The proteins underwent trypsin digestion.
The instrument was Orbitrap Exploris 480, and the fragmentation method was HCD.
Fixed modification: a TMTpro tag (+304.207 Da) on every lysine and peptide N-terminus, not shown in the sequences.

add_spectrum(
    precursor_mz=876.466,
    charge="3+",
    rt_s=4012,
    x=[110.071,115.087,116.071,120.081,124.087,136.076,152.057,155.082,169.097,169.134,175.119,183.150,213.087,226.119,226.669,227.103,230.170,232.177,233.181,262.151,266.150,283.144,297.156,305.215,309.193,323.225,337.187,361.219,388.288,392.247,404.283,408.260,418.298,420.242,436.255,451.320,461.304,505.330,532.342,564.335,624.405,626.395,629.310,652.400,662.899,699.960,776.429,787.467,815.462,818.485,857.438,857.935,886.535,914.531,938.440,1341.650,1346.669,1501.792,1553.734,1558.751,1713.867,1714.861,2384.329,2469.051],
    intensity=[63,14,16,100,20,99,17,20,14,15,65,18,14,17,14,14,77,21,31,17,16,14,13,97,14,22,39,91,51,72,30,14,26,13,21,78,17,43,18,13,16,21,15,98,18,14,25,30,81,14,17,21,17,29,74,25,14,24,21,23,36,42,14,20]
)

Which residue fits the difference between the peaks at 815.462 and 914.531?
Between the peaks lies a gap of 99.069, matching valine (V), for which the residue mass is 99.068.

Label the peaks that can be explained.
175.119: y1 +R; 262.151: y2 +S; 361.219: y3 +V; 938.440: y8; 1501.792: y10 +MK; 1713.867: y12 +PD; 857.438: y12(2+); 392.247: b1 +S; 505.330: b2 +I; 652.400: b3 +F; 815.462: b4 +Y; 914.531: b5 +V; 624.405: a3; 787.467: a4; 886.535: a5; 213.087: internal PD; 776.429: internal PDMK; 120.081: imm F; 136.076: imm Y; 305.215: cleaved tag; 857.935: y12(2+)+i; 1714.861: y12+i

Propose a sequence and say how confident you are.
#1 SIFYVPDMKPSMFDVSR	99%